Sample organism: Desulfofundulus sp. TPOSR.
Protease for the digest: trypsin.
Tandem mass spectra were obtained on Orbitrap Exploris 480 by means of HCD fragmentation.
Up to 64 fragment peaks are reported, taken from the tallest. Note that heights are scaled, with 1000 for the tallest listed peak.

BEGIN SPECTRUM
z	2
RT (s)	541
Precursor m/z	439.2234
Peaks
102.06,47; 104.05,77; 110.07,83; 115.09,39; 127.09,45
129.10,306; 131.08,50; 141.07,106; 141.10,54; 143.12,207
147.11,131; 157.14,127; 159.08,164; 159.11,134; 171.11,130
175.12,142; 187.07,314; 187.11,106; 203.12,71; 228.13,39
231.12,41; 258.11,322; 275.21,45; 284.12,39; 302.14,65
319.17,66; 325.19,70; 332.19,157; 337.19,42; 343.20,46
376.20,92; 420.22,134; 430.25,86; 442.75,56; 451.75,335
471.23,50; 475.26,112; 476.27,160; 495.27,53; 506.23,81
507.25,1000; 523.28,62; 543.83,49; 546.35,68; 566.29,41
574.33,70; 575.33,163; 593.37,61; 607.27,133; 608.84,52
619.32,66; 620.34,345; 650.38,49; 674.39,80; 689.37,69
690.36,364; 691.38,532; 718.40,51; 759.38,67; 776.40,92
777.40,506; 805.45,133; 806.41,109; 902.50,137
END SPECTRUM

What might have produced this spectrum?
ADALSTGSR (confidence 0.99)

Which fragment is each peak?
- y5, 507.25
- y7, 691.38
- y6, 620.34
- b3, 258.11
- b2, 187.07
- a2, 159.08
- y1, 175.12
- y4, 420.22
- y8, 806.41
- y3, 319.17
- y7-H2O 2+, 337.19

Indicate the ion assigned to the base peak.
m/z 507.25 represents y5, namely the last 5 residues (STGSR), charge 1+.